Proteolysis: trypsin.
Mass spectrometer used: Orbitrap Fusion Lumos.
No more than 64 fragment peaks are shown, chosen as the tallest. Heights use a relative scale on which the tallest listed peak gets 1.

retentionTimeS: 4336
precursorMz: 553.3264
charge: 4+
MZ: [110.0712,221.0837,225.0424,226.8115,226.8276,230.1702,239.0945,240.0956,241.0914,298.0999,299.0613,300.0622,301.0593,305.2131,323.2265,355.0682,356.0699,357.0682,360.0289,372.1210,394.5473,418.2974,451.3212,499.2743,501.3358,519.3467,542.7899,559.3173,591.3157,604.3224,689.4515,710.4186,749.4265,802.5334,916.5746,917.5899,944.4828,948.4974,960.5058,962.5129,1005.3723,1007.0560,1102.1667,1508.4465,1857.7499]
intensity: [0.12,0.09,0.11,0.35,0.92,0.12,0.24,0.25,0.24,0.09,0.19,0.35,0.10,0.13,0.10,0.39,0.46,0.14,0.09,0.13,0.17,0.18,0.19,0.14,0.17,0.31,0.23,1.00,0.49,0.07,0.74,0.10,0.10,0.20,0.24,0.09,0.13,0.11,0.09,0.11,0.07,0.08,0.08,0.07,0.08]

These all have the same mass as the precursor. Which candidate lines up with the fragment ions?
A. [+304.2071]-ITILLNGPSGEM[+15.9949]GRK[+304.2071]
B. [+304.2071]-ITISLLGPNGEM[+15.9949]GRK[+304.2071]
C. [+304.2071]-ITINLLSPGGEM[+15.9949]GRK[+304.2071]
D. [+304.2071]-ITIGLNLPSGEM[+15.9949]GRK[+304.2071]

D
Number of matched b and y ions: 7 for A, 4 for B, 4 for C and 10 for D.

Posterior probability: 0.99
Fragment assignments: 559.3173 = y8-CH4SO++; 689.4515 = b4; 591.3157 = y8++; 519.3467 = b2; 916.5746 = b6; 542.7899 = y7++; 802.5334 = b5; 451.3212 = y1; 418.2974 = b1; 501.3358 = b2-H2O; 394.5473 = y8+++; 499.2743 = y6++; 305.2131 = intact tag